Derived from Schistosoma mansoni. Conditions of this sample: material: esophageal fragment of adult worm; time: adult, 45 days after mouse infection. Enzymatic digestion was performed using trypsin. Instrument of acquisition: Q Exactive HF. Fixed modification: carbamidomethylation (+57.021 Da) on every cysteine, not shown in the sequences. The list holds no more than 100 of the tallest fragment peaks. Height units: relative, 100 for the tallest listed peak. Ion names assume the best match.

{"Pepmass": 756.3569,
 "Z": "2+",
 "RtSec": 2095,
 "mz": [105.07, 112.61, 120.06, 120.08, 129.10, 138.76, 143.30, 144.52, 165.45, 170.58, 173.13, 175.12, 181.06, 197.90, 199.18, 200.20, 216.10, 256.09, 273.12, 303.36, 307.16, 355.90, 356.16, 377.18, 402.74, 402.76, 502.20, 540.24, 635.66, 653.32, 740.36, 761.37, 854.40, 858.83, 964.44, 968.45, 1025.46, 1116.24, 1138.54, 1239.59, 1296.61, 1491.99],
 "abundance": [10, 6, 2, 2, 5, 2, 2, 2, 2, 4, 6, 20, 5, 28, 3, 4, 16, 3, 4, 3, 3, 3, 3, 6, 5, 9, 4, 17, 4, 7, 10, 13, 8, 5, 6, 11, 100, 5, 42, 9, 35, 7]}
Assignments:
175.12 y1 +R
377.18 y3 +SD
540.24 y4 +Y
653.32 y5 +I
740.36 y6 +S
854.40 y7 +N
968.45 y8 +N
1025.46 y9 +G
1138.54 y10 +L
1239.59 y11 +T
1296.61 y12 +G
216.10 b2 +SQ
273.12 b3 +G
256.09 b3-NH3
356.16 b4-H2O
Candidate peptides:
- SQGTLGNNSIYSDR (99%)
Calculated monoisotopic mass: 1510.7012 Da; Bond coverage: 11 of 13; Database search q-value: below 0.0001; Protein's organism: Schistosoma mansoni